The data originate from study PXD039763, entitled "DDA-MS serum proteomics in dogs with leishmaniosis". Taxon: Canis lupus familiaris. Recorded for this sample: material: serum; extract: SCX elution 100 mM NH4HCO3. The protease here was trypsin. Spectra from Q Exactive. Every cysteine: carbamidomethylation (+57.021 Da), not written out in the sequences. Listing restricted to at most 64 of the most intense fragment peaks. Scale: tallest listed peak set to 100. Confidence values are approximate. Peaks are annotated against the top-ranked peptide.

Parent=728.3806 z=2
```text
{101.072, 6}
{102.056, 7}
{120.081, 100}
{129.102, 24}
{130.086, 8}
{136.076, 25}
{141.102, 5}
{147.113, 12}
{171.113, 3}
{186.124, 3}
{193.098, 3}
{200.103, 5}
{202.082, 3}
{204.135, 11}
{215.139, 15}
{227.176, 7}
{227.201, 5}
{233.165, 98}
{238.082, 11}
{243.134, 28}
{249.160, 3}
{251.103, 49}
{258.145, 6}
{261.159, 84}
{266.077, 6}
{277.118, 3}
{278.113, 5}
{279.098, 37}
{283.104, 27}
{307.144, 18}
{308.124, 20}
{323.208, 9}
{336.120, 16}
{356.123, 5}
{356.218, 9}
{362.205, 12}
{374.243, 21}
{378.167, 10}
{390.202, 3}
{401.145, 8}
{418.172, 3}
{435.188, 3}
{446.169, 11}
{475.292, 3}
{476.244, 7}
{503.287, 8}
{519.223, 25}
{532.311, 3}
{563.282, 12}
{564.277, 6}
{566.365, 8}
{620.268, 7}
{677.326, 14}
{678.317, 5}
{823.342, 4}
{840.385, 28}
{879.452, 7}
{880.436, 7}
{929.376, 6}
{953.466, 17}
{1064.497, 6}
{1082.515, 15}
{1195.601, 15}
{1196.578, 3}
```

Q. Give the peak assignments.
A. 147.113 y1, 362.205 y3, 476.244 y4, 563.282 y5, 677.326 y6, 840.385 y7, 953.466 y8, 1082.515 y9, 1195.601 y10, 261.159 b2, 374.243 b3, 503.287 b4, 129.102 y1-H2O, 130.086 y1-NH3, 258.145 y2-NH3, 1064.497 y9-H2O, 233.165 a2, 475.292 a4, 202.082 internal NS, 215.139 internal LE-CO, 227.176 internal LL, 243.134 internal LE, 278.113 internal YN, 356.218 internal LLE, 101.072 immonium Q, 102.056 immonium E, 120.081 immonium F, 136.076 immonium Y

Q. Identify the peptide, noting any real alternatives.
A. FLLEIYNSNSQK
Match probability: 0.99

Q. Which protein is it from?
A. Fibrinogen gamma chain (FGG, A0A8P0TNR1), residues 135 to 146.

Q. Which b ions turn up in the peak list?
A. b2, b3 and b4.

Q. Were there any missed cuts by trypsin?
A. Zero missed sites.

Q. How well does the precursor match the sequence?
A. theoretical_mz=728.3775; error=+4.2 ppm.